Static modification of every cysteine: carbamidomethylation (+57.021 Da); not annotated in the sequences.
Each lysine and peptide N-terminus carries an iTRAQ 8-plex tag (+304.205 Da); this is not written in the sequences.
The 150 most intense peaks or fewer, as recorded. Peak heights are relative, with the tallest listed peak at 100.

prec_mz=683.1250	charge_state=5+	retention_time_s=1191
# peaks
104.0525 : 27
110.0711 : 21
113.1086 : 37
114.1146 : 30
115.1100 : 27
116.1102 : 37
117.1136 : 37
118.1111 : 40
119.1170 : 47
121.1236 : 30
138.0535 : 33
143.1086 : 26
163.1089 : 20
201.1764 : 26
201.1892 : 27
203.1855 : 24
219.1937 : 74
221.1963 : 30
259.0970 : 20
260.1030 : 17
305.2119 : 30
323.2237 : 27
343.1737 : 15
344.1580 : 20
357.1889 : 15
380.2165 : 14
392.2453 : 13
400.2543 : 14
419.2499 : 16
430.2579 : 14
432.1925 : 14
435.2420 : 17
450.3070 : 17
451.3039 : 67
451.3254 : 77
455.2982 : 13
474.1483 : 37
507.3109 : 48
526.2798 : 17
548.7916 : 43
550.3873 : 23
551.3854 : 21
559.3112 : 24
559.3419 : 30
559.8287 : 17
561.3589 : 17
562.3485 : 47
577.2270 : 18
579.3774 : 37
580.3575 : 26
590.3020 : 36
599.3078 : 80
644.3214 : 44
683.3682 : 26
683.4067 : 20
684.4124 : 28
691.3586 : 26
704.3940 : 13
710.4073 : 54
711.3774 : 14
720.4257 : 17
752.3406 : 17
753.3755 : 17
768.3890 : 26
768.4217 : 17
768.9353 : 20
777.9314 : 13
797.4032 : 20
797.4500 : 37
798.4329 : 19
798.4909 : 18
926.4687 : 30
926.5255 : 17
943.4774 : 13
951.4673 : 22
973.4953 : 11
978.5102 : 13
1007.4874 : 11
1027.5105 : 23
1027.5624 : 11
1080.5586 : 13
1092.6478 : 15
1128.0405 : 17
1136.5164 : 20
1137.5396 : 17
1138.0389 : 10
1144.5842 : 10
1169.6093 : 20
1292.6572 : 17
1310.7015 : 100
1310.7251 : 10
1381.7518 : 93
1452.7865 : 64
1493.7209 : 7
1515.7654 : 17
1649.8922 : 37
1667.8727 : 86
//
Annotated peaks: 451.3254: y1+ +K; 579.3774: y2+ +Q; 710.4073: y3+ +M; 797.4500: y4+ +S; 1007.4874: y24+++; 392.2453: b1+ +S; 644.3214: b3+ +HD; 548.7916: b7++; 599.3078: b8++ +T; 1310.7015: b9+ +L; 1381.7518: b10+ +A; 1452.7865: b11+ +A; 1667.8727: b13+ +TN; 1136.5164: b18++; 562.3485: y2-NH3+; 590.3020: b8-H2O++; 768.4217: b12-H2O++; 1649.8922: b13-H2O+; 1128.0405: b18-NH3++; 474.1483: internal-NDED; 104.0525: Imm-M; 110.0711: Imm-H; 305.2119: tag ion; 113.1086: reporter; 114.1146: reporter; 115.1100: reporter; 116.1102: reporter; 117.1136: reporter; 118.1111: reporter; 119.1170: reporter
Proposed peptide: SHDRPAQTLAATNMNDEDLTESMQK
Chance of being right: 99%
PTMs: only the fixed ones | Mass error: -22.5 ppm | Intensity explained: 48% | Bonds covered: 13 of 24 | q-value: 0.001 | Source protein: 5'-nucleotidase domain-containing protein (Ahy_A01g000554, A0A445EKR7) | Position in protein: 514-538 | Organism: Arachis hypogaea | Precursor neutral mass: 3410.589 Da

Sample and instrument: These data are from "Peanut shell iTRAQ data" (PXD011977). Species sampled: Arachis hypogaea. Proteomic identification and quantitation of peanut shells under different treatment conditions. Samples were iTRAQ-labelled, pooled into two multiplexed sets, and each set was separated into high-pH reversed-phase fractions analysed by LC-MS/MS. Conditions of this sample: run type: fraction series; material: shell; extract: high-pH reversed-phase peptide fraction; itraq channels: mixed treatment conditions. The protease used was trypsin. The peptides were measured on TripleTOF 5600.